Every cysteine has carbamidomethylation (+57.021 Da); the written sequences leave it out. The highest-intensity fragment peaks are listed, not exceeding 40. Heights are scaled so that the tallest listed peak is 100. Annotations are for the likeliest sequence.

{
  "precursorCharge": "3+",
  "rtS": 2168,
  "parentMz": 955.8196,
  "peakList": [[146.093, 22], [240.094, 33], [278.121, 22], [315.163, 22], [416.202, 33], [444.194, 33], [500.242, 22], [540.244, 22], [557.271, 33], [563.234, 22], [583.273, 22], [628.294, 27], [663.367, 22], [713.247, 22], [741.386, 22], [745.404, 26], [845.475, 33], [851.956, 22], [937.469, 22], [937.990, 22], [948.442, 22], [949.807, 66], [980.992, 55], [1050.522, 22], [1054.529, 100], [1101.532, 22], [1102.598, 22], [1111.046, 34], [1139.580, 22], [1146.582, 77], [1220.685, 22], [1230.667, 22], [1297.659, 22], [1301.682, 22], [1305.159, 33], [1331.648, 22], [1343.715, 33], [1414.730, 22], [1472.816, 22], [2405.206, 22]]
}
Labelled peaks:
b_2-NH3	240.09
b_4-NH3	444.19
b_5-NH3	557.27
b_7-NH3	741.39
y_17(2+)	937.47
p-H2O(3+)	949.81
y_18(2+)	980.99
y_19(2+)	1054.53
y_9	1102.60
y_20(2+)	1111.05
y_21(2+)	1146.58
y_11	1301.68
y_24(2+)	1305.16
y_22	2405.21
Peptide call: QQGFLALFSGDTGEIQAEVRDQINTK
Match confidence: 0.90
Mods: none | Molecular formula: C124H197N35O43 | Share of listed intensity explained: 48% | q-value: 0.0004 | Precursor neutral mass: 2864.437 Da

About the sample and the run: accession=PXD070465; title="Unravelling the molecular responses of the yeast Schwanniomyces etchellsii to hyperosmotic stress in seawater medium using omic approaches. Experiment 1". Experimental condition: organism: Schwanniomyces etchellsii; strain: CECT 11406; material: yeast cells. Protease: trypsin. The mass spectrometer was TripleTOF 6600+.